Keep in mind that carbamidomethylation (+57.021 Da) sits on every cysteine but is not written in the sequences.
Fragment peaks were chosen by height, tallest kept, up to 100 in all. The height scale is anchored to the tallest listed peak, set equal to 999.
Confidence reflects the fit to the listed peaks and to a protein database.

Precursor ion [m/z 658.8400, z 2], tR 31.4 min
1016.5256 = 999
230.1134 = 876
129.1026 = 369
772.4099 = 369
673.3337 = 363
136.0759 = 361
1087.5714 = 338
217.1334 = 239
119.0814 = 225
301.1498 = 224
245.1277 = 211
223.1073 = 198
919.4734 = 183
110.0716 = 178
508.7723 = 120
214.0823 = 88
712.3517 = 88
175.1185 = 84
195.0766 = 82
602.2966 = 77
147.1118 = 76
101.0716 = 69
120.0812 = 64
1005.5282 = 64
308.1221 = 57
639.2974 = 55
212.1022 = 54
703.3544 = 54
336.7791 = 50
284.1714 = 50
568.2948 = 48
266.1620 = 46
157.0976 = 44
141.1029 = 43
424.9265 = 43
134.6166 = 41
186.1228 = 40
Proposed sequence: TQAPFVAQNNAR
Match confidence: very high, 99%
Other possibilities: none
Modified residues: none; Precursor mass error: +1.6 ppm; Matched intensity: 65%; Bonds covered: 7 of 11; Taxon: Homo sapiens; Order not shown by the fragments: T1-Q2, Q8-A11
What each peak is: 1016.5256 = y_9, 230.1134 = b_2, 772.4099 = y_7, 673.3337 = y_6, 1087.5714 = y_10, 217.1334 = int(PF-CO), 301.1498 = b_3, 245.1277 = int(PF), 919.4734 = y_8, 508.7723 = y_9^2, 175.1185 = y_1, 602.2966 = y_5, 101.0716 = imm. Q, 120.0812 = imm. F, 212.1022 = b_2-H2O

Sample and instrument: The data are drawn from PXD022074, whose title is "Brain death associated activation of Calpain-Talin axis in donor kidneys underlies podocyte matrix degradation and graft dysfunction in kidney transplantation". Organism(s): Homo sapiens. Recorded for this sample: run type: fraction series; material: kidney cortex biopsy, pooled; fraction: gel slice 06. Digested with trypsin. The instrument used was Q Exactive HF.